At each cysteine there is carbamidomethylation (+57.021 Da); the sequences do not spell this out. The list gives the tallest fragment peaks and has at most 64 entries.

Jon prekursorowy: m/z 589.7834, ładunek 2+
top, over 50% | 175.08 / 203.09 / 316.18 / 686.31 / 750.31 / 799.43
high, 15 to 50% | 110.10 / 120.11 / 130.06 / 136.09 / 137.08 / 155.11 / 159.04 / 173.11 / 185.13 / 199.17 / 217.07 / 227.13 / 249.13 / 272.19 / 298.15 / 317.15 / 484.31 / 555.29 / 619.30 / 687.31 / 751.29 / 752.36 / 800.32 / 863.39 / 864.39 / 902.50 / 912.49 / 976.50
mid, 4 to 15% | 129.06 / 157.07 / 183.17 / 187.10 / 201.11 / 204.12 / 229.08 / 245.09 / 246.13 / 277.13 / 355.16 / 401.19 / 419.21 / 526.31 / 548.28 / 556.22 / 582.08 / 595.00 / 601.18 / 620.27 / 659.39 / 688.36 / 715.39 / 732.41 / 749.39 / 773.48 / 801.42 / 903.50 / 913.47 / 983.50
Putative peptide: MALLMAEM[Oxidation]SR[Label:13C(6)15N(4)]
Conf.: firm, 99%
Elemental formula: C41[13C]6H85N9[15N]4O15S3; From protein: Vinculin (VCL, P18206); Residues: 994-1003; Species: Homo sapiens
Fragment matches: 185.13 is y1+ | 272.19 is y2+ | 419.21 is y3+ | 548.28 is y4+ | 619.30 is y5+ | 750.31 is y6+ | 863.39 is y7+ | 976.50 is y8+ | 203.09 is b2+ | 316.18 is b3+ | 298.15 is b3-H2O+ | 175.08 is a2+ | 401.19 is y3-H2O+ or a4+ | 620.27 is y5+ isotope | 751.29 is y6+ isotope | 864.39 is y7+ isotope

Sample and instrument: The sample was taken from Homo sapiens. Acquisition was done on Orbitrap Fusion. Fragment tolerance: 0.5 m/z.